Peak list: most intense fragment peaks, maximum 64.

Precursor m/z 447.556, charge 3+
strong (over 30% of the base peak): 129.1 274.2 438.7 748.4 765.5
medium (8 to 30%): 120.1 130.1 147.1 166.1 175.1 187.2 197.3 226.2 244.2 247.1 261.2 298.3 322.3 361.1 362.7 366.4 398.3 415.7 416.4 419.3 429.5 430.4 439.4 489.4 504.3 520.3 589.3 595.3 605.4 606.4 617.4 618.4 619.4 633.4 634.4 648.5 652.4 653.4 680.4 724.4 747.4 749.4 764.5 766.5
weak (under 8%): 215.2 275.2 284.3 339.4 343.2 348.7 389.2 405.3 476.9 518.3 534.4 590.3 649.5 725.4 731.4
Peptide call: HRTAEEIDDVR
Confidence in the match: 99%
Molecular formula: C54H89N19O21
Monoisotopic mass: 1339.6480 Da
Explained intensity: 21%
Order not fixed by the main ion series: H1-A4
Identified fragments: 438.7 = y7++, 274.2 = y2, 175.1 = y1, 362.7 = b6++, 504.3 = y4, 724.4 = b6, 617.4 = y5, 298.3 = b5++, 595.3 = b5, 419.3 = b7++, 476.9 = b8++, 725.4 = b6 M+1, 389.2 = y3, 534.4 = b9++

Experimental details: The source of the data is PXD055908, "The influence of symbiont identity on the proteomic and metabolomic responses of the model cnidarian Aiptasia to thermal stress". Sample species: Exaiptasia diaphana. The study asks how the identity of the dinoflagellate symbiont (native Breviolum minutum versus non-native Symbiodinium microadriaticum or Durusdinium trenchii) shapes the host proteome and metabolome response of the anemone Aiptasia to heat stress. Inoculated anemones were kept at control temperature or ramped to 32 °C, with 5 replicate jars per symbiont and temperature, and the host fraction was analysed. Conditions of this sample: material: host tissue fraction (symbionts removed). The digesting enzyme was trypsin. The measurements used Orbitrap Fusion Lumos as the mass spectrometer and HCD for fragmentation. MS2 resolution: low (0.5 m/z tolerance).